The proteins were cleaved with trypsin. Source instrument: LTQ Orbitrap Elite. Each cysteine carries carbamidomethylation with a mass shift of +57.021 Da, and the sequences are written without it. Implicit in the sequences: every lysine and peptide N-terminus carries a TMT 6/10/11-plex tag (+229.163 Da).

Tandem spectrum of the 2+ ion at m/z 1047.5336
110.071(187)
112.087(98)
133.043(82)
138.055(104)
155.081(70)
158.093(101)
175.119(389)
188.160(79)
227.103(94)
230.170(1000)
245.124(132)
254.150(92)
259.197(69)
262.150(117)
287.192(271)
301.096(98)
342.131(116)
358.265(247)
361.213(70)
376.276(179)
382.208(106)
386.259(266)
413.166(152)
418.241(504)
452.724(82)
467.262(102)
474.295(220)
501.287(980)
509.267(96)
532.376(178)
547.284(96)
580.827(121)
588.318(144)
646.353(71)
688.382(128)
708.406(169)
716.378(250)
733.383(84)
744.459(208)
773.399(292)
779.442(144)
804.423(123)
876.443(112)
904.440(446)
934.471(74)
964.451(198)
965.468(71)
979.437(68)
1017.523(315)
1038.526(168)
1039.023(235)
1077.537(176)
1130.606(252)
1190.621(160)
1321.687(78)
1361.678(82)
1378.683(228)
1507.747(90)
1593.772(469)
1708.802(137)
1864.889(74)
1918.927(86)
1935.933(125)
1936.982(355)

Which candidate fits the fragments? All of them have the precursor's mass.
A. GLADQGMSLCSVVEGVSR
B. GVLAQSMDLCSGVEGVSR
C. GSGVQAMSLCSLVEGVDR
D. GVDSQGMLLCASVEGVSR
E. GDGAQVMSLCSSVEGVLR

The answer is D, GVDSQGMLLCASVEGVSR. Per candidate, the matched b and y ions number 8 for A, 10 for B, 3 for C, 23 for D and 3 for E.

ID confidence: firm, 99%
Matched peaks: y1 at 175.119, y2 at 262.150, y4 at 418.241, y5 at 547.284, y6 at 646.353, y7 at 733.383, y8 at 804.423, y9 at 964.451, y10 at 1077.537, y11 at 1190.621, y13 at 1378.683, y15 at 1593.772, y16 at 1708.802, b1 at 287.192, b2 at 386.259, b3 at 501.287, b4 at 588.318, b5 at 716.378, b6 at 773.399, b7 at 904.440, b8 at 1017.523, b9 at 1130.606, b11 at 1361.678, y1-NH3 at 158.093, y2-NH3 at 245.124, a1 at 259.197, a2 at 358.265, a5 at 688.382, a7 at 876.443, p-H2O^2 at 1038.526, p-NH3^2 at 1039.023, R-NH3 immonium at 112.087, C(cam) immonium at 133.043, tag ion at 230.170